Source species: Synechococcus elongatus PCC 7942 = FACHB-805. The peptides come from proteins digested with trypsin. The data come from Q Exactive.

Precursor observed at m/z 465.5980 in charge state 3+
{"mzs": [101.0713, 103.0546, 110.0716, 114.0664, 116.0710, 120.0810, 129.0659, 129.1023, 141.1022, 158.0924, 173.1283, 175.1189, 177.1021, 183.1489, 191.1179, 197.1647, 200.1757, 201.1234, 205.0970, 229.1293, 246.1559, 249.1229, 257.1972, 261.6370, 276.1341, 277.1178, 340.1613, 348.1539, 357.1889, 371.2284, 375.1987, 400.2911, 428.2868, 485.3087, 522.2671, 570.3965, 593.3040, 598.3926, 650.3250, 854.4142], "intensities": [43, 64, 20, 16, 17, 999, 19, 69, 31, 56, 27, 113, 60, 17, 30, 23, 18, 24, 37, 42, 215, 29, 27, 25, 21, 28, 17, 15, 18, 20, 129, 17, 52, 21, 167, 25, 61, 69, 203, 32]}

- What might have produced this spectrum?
  KVSILGFGAFEAR
Confidence: 0.99

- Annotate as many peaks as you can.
  120.0810 -> immonium F | 246.1559 -> y2+ | 650.3250 -> y6+ | 522.2671 -> y4+ | 375.1987 -> y3+ | 175.1189 -> y1+ | 598.3926 -> b6+ | 593.3040 -> y5+ | 177.1021 -> internal GF-CO | 158.0924 -> y1-NH3+ | 428.2868 -> b4+ | 101.0713 -> internal GA-CO | 229.1293 -> y2-NH3+ | 205.0970 -> internal GF | 854.4142 -> y8+ | 249.1229 -> internal FE-CO | 277.1178 -> internal FE | 173.1283 -> internal SI-CO | 570.3965 -> a6+ | 261.6370 -> y4++ | 201.1234 -> internal SI | 276.1341 -> internal FGA | 371.2284 -> internal SILG | 129.0659 -> internal GA | 357.1889 -> y3-H2O+ | 200.1757 -> a2+ | 400.2911 -> a4+ | 348.1539 -> internal AFE

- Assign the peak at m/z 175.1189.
  m/z 175.1189 represents y1+, namely the last residue (R), charge 1+.